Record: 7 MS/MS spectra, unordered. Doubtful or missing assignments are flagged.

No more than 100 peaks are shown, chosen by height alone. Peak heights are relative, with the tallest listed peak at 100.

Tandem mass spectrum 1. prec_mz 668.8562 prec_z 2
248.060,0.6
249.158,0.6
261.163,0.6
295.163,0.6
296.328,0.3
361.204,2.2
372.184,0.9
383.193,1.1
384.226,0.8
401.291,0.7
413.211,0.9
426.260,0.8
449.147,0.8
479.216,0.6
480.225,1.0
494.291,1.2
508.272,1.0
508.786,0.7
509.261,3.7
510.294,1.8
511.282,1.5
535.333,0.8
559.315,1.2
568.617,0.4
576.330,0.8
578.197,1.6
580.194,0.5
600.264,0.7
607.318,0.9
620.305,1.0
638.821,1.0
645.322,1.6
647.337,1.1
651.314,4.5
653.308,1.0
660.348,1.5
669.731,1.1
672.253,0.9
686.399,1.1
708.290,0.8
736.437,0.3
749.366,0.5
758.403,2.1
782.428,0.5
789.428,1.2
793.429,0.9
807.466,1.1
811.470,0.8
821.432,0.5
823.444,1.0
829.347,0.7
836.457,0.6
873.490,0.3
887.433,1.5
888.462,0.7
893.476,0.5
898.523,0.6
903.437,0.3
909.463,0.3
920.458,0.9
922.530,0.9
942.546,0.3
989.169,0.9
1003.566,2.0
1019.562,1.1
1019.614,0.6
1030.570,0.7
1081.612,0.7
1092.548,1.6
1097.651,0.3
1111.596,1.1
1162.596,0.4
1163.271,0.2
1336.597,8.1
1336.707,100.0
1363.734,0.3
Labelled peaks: none made
Putative IDs: no peptide assigned

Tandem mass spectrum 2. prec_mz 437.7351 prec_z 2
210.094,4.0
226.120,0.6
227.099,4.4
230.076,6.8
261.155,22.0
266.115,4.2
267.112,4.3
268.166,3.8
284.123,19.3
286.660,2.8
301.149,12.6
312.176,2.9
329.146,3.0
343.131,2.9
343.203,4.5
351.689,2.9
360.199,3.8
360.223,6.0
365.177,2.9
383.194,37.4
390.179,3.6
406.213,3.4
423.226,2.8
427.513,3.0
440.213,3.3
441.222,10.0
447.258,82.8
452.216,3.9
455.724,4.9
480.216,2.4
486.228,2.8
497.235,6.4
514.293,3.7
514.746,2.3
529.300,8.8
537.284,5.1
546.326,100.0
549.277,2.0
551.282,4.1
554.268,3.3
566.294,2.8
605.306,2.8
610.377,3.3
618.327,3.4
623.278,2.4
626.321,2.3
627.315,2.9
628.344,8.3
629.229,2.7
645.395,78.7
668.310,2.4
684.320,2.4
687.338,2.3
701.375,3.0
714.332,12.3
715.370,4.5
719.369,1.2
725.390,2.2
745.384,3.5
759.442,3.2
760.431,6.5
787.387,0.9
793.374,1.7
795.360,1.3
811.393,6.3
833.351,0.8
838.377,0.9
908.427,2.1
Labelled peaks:
b2	230.076
y2	261.155
a3	301.149
b3	329.146
y3-NH3	343.203
y3	360.223
y4	447.258
b5-H2O	497.235
y5-NH3	529.300
y5	546.326
y6	645.395
y7	760.431
Putative IDs:
- NN[+0.9840]VVSVNK: leaning
- N[+0.9840]NVVSVNK: doubtful
The peaks do not settle the modification site.
From protein: Transforming growth factor-beta-induced protein ig-h3 (TGFBI, Q15582)

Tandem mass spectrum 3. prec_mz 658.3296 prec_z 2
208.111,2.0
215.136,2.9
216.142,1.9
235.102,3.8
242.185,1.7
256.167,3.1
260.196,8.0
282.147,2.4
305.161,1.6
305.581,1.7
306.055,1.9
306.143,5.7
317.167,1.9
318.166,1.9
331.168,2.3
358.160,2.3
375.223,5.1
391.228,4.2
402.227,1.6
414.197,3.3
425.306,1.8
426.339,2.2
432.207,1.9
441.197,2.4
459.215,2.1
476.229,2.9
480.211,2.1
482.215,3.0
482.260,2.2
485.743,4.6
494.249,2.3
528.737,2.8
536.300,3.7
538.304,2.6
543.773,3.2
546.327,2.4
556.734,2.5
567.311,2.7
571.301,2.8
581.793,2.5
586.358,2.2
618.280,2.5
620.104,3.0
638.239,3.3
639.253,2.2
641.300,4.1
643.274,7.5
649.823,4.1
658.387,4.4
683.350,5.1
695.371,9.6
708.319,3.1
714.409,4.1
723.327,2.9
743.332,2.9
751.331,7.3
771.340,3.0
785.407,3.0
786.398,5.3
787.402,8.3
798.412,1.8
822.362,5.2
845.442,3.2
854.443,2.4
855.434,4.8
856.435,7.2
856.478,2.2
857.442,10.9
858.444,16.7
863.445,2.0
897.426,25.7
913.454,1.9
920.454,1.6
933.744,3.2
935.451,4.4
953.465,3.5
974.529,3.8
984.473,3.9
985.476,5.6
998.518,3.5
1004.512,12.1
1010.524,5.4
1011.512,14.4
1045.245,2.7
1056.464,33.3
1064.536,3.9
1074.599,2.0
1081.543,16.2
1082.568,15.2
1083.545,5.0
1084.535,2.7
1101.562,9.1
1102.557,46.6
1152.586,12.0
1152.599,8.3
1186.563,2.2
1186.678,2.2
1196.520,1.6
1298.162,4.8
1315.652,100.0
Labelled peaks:
y2-H2O	242.185
AAL internal	256.167
y2	260.196
b3	306.143
y3	375.223
QGLD internal	414.197
b6	643.274
precursor-NH3^2	649.823
a7	743.332
b7	771.340
y8	897.426
y9	1010.524
b10	1056.464
y10-NH3	1064.536
y10	1081.543
y11	1152.586
precursor	1315.652
Putative IDs:
- YAALSDQGLDIK, carrying a sodium ion in place of a proton (+21.982 Da) at an undetermined site: fairly confident
From protein: Palladin (PALLD, Q8WX93)

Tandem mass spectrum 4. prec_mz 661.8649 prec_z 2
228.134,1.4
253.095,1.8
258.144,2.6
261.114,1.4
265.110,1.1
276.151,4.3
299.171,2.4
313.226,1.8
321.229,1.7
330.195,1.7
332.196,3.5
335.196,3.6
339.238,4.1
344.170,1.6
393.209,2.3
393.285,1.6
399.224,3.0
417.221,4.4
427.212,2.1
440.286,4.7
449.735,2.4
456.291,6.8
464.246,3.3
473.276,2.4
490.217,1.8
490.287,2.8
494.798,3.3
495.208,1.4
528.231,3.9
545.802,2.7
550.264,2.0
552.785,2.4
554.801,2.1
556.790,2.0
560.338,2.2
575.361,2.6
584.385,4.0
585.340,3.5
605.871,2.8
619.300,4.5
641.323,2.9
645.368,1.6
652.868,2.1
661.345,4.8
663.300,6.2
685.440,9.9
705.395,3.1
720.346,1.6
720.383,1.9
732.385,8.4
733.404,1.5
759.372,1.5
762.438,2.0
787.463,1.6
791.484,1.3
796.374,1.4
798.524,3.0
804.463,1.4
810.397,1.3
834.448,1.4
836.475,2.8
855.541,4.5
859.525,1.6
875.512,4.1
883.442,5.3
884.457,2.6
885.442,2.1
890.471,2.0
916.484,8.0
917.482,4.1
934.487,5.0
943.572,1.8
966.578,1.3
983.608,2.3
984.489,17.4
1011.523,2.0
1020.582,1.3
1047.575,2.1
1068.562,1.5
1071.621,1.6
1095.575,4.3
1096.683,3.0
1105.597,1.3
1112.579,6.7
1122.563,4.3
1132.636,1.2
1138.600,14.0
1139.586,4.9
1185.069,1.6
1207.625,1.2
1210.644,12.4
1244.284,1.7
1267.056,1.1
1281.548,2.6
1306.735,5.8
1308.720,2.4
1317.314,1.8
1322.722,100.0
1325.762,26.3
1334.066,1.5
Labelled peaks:
y2-H2O	258.144
y2	276.151
b3-H2O	321.229
b3	339.238
b7^2	417.221
b4	440.286
AKTY internal	464.246
y4	490.287
TYET internal	495.208
y9^2	556.790
b5-H2O	585.340
precursor-H2O^2	652.868
y6	720.383
b6	732.385
y7	883.442
b8-H2O	916.484
b8-H2O iso1	917.482
b8	934.487
y8	984.489
b9	1047.575
y9-NH3	1095.575
y9	1112.579
precursor	1322.722
Putative IDs:
- [+26.0157]-LAKTYETTLEK: fairly confident
Intensity explained: 45% | Bonds covered: 8 of 10 | From protein: Albumin (ALB, P02768) | Order taken from the database: L1-A2, E10-K11

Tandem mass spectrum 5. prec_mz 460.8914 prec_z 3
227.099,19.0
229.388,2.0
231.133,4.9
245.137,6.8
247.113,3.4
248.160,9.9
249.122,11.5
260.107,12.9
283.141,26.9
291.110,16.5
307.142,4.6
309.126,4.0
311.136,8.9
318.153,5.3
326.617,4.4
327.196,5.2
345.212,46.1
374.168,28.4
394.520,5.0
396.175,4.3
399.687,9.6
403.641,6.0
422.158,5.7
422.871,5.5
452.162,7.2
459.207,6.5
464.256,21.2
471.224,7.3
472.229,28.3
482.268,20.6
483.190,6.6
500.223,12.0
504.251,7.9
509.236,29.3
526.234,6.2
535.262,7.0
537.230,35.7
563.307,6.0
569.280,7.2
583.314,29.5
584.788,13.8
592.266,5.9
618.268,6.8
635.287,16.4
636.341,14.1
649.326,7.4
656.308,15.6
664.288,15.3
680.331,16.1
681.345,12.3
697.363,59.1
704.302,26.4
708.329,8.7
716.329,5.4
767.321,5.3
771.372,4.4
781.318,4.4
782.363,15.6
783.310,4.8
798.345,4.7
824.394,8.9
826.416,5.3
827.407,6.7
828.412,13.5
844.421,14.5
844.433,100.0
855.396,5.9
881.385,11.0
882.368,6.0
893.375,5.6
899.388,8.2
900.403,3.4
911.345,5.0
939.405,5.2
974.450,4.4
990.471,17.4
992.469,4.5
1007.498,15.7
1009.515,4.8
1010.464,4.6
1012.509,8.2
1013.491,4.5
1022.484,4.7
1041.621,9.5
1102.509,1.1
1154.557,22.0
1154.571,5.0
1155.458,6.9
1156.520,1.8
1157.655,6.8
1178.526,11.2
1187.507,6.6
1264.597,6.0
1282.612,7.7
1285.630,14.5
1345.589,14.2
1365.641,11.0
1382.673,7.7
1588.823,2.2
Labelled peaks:
b2	227.099
y2-NH3	231.133
y2	248.160
FY-CO internal	283.141
FY internal	311.136
y3-H2O	327.196
y3	345.212
b3	374.168
y4-H2O	464.256
y4	482.268
FNTH internal	500.223
y8^2	504.251
a4	509.236
b4	537.230
y9-NH3^2	569.280
y5	583.314
y6-NH3	680.331
y6	697.363
b6-NH3	781.318
b6	798.345
y7-H2O	826.416
y7-NH3	827.407
y7	844.433
b7-H2O	881.385
b7-NH3	882.368
b7	899.388
y8-NH3	990.471
y8	1007.498
y9	1154.557
Putative IDs:
- PEFYFNTHPTK: confident
Intensity explained: 51% | Bonds covered: 8 of 10 | From protein: Collagen alpha-3(VI) chain (COL6A3, P12111) | Order taken from the database: P1-E2, T10-K11

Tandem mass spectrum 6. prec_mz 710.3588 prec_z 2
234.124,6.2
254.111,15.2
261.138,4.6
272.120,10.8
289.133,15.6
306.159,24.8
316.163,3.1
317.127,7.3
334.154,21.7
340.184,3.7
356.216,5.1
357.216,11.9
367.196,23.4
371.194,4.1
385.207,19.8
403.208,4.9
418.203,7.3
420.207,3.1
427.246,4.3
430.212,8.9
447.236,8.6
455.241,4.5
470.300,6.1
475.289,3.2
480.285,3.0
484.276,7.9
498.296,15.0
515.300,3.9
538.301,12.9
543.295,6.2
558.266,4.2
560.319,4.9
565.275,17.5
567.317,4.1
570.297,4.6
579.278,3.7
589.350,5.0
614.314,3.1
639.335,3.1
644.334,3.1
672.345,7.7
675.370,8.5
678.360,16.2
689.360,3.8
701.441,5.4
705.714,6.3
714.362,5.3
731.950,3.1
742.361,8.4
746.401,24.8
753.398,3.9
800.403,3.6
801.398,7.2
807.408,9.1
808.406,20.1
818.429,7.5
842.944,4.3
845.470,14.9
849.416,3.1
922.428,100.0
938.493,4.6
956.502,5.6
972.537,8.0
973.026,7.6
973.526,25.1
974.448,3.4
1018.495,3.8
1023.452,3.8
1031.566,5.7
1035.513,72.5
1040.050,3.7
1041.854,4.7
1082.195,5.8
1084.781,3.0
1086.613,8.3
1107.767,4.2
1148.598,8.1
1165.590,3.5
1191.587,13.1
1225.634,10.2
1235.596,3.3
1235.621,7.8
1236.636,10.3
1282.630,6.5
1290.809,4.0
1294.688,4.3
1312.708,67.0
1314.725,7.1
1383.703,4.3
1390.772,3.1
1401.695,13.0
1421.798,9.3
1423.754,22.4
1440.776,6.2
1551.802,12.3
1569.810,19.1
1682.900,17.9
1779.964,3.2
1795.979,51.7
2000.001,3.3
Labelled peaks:
b3-H2O	254.111
b3	272.120
a4	357.216
b4-H2O	367.196
b4	385.207
y3	418.203
a5	470.300
b5-H2O	480.285
b5	498.296
y4	565.275
y5	678.360
b7	742.361
y6	807.408
y7	922.428
y8-NH3	1018.495
y8	1035.513
y9	1148.598
y10	1235.621
Putative IDs:
- [+26.0157]-ASSIIDELFQDR: leaning

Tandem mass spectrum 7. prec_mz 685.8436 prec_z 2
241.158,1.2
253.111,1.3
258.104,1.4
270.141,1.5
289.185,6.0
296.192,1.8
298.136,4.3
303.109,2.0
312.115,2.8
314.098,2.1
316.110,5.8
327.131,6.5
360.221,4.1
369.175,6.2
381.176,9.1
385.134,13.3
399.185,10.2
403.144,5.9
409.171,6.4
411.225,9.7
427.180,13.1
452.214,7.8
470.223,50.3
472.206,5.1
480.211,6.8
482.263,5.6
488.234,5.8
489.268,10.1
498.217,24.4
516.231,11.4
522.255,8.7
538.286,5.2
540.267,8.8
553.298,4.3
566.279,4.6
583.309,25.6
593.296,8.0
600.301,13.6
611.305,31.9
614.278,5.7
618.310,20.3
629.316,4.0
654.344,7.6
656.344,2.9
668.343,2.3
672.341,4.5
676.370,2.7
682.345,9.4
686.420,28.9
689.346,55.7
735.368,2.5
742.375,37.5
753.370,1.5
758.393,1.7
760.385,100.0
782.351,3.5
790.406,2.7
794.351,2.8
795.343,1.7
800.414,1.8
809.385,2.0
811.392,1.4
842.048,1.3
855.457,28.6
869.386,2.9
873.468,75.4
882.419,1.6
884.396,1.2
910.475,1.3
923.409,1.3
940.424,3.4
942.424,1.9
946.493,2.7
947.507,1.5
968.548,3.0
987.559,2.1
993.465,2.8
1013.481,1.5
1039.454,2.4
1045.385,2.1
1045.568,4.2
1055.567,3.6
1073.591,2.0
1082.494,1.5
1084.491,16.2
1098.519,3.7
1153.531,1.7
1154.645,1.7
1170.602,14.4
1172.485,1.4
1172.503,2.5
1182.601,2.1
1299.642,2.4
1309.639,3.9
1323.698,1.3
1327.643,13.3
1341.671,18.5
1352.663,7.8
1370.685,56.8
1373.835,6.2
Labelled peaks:
y3	289.185
EDS[-18.0106] internal	314.098
b3	316.110
y4	360.221
b4	385.134
DS[-18.0106]LL internal	411.225
EDS[-18.0106]L internal	427.180
a5	470.223
b5-H2O	480.211
y5	489.268
b5	498.217
a6	583.309
b6-H2O	593.296
y6-H2O	600.301
b6	611.305
y6	618.310
a7	654.344
b7	682.345
y7	689.346
b8-H2O	735.368
y8-H2O	742.375
b8	753.370
y8	760.385
y9-H2O	855.457
y9	873.468
b9	882.419
y10-H2O	968.548
b10-H2O	993.465
y11	1055.567
b11	1082.494
b12	1153.531
y12	1170.602
y13	1299.642
precursor	1370.685
Putative IDs:
- AEDS[-18.0106]LLAAEEAAAK: doubtful
- AED[-18.0106]SLLAAEEAAAK: doubtful
The peaks do not settle the modification site.

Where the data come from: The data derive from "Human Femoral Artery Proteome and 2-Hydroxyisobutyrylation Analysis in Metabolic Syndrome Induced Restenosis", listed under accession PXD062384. The sample derives from Homo sapiens. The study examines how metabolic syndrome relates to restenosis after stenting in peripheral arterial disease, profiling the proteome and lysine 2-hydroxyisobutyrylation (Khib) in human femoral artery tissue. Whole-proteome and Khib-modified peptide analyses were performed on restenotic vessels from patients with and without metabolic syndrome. Proteolysis: trypsin. The measurements were made on timsTOF Pro. The software merged each recognised isotope cluster into one peak at charge 1.